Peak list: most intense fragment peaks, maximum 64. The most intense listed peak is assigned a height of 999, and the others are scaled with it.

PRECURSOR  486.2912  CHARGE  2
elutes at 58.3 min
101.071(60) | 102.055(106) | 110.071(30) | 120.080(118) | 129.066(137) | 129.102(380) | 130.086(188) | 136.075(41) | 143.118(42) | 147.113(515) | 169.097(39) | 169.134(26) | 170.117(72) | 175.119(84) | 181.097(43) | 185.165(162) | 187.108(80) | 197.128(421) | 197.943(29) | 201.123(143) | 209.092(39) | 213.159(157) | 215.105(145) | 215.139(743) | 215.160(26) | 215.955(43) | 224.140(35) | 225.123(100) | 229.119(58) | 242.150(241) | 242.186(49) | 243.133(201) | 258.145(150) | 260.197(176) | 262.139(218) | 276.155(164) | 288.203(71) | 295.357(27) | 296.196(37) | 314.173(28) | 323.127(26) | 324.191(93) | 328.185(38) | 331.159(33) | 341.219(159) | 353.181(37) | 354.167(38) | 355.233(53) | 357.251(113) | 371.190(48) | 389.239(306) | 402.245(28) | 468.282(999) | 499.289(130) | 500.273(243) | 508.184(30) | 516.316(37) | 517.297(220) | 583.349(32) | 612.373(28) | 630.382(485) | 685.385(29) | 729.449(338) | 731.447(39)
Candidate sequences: {"EIVLQLEK": "99%"}
Chemical formula: C44H78N10O14
Calculated mass: 970.5699 Da
Mass error: -2.1 ppm
Protein match: Centromere protein H (CENPH, Q9H3R5)
Organism: Homo sapiens
Observed mass: 970.568 Da
Order not fixed by the main ion series: E1-I2
Ion assignments: Q immonium at 101.071 | a1 at 102.055 | y1-H2O at 129.102 | y1-NH3 at 130.086 | y1 at 147.113 | internal-IV-CO at 185.165 | internal-IV at 213.159 | a2 at 215.139 | b2-H2O at 225.123 | internal-LQ at 242.150 | b2 at 243.133 | y2-H2O at 258.145 | y2 at 276.155 | b3-H2O at 324.191 | internal-VLQ at 341.219 | internal-QLE-H2O at 353.181 | internal-LQL at 355.233 | internal-QLE at 371.190 | y3 at 389.239 | y4-H2O at 499.289 | y4-NH3 at 500.273 | y4 at 517.297 | b5 at 583.349 | y5-H2O at 612.373 | y5 at 630.382 | y6 at 729.449

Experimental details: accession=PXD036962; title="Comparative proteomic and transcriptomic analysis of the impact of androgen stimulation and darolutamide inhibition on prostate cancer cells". The sample material stems from Homo sapiens. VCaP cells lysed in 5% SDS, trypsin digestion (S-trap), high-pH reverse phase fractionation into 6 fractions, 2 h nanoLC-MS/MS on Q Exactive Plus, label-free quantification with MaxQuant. Recorded for this sample: strain: VCaP; material: prostate cancer cell line. Digestion of the proteins employed trypsin. Tandem mass spectra were obtained on Q Exactive Plus by means of HCD fragmentation.